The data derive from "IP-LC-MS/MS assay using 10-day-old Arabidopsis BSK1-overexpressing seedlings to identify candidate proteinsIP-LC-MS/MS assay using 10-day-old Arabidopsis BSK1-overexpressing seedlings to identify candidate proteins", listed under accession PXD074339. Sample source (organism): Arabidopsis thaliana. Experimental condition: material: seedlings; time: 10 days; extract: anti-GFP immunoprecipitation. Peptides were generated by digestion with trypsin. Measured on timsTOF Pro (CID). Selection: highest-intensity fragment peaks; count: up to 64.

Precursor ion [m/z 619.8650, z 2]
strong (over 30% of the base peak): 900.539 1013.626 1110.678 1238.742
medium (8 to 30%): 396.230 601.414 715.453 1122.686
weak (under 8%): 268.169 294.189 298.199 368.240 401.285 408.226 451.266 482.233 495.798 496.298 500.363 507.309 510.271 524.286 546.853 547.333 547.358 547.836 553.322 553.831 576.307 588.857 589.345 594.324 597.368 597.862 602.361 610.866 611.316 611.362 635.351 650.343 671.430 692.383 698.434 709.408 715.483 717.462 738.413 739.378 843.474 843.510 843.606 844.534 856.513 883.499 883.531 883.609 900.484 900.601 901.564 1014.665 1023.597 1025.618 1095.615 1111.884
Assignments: 268.169 (int(PLG)), 396.230 (b4), 401.285 (y3), 500.363 (y4), 507.309 (y9²⁺), 510.271 (int(PLGQN)), 524.286 (b5), 547.333 (y10-NH3²⁺), 547.836 (y10-NH3²⁺ iso1), 601.414 (y5), 610.866 (prec-H2O²⁺), 611.362 (prec-NH3²⁺), 698.434 (y6-NH3), 715.453 (y6), 739.378 (b7), 843.510 (y7), 883.499 (y8-NH3), 900.539 (y8), 1013.626 (y9), 1110.678 (y10), 1238.742 (prec)
Possible peptides:
1) (cam)-APLGQNTVLLR (prob. 0.85)
Mods: carbamidomethylation on the N-terminus; Precursor mass error: +0.9 ppm; Explained intensity: 72%; Bonds covered: 8 of 10; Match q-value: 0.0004; Measured neutral mass: 1237.715 Da; Residues the ladder does not order: L9-R11